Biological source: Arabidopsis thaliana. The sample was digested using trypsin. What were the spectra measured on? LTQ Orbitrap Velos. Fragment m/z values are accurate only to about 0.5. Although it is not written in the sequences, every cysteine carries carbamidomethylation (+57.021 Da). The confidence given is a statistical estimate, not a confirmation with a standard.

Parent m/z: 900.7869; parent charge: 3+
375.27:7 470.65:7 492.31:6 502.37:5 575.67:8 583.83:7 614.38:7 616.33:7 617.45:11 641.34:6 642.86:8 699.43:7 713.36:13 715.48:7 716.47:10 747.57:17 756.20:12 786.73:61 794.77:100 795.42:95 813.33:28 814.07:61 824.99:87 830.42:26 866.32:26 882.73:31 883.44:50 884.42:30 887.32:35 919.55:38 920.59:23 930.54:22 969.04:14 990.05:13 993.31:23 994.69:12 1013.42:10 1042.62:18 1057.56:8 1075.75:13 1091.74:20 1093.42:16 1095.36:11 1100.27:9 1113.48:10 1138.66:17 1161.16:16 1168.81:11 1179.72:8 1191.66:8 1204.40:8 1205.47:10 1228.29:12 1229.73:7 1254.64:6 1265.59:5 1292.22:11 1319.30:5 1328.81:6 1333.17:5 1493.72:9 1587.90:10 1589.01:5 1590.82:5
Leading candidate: no confident match
Measured neutral mass: 2699.339 Da